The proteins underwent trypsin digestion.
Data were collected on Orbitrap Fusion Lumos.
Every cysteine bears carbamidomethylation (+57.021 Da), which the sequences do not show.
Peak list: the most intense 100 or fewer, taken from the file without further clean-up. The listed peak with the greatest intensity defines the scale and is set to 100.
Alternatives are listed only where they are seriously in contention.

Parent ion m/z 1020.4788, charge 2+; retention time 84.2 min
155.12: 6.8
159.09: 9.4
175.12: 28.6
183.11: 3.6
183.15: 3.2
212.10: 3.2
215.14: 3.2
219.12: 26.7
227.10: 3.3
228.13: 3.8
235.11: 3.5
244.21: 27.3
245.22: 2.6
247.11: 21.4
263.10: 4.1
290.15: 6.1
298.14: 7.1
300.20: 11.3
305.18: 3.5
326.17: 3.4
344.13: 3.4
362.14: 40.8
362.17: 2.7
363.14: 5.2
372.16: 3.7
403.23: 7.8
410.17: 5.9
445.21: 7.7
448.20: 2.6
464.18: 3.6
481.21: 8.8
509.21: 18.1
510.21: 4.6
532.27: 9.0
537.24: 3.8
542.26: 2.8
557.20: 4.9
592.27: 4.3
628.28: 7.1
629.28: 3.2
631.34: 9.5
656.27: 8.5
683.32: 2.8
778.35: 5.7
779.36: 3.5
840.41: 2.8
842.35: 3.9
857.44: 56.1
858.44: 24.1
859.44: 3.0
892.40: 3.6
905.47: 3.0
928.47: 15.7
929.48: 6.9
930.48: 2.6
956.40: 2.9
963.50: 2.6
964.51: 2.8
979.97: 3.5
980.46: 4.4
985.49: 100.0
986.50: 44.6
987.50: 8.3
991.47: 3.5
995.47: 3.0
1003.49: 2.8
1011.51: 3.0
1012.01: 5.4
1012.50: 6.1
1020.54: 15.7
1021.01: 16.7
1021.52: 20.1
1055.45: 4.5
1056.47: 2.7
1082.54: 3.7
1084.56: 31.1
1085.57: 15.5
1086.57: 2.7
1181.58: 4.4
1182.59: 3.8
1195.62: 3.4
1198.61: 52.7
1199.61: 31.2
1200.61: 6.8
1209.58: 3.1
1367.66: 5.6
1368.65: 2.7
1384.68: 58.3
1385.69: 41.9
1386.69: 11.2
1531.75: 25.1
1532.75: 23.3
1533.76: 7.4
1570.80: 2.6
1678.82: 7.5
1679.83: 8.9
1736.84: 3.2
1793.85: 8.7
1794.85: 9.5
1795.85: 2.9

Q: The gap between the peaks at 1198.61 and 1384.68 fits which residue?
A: The two peaks differ by 186.07; this matches tryptophan (W), residue mass 186.08.

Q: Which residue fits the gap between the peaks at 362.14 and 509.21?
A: It works out to 147.07, which fits phenylalanine (F) (residue mass 147.07).

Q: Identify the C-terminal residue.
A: It is arginine (R).

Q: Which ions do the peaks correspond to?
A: immonium W (159.09), y1 (175.12), b2-CH4SO (183.11), a2 (219.12), int PE (227.10), int VGA (228.13), int DF-CO (235.11), b2 (247.11), int DF (263.10), y2 (290.15), b3-CH4SO (298.14), int PEV (326.17), b3-H2O (344.13), b3 (362.14), int VDF (362.17), b3 13C (363.14), y3 (403.23), int DFF (410.17), b4-CH4SO (445.21), int FWN (448.20), a4 (481.21), b4 (509.21), b4 13C (510.21), y4 (532.27), b5-CH4SO (592.27), a5 (628.28), a5 13C (629.28), y5 (631.34), b5 (656.27), int PEVEID (683.32), b6-CH4SO (778.35), b6-CH4SO 13C (779.36), y7-NH3 (840.41), b6 (842.35), y7 (857.44), y7 13C (858.44), y7 13C2 (859.44), b7-CH4SO (892.40), y8 (928.47), y8 13C (929.48), y8 13C2 (930.48), b7 (956.40), y9 (985.49), y9 13C (986.50), y9 13C2 (987.50), b8-CH4SO (991.47), y10 (1084.56), y10 13C (1085.57), y10 13C2 (1086.57), y11-NH3 (1181.58), y11-NH3 13C (1182.59), y11 (1198.61), y11 13C (1199.61), y11 13C2 (1200.61), y12-NH3 (1367.66), y12 (1384.68), y12 13C (1385.69), y12 13C2 (1386.69), y13 (1531.75), y13 13C (1532.75), y13 13C2 (1533.76), y14 (1678.82), y14 13C (1679.83), y15 (1793.85), y15 13C (1794.85), y15 13C2 (1795.85)

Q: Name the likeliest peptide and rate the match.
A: M[Oxidation]VDFFWNVGAPEVEIDR [near certain, 99%]

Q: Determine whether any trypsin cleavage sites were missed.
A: Zero.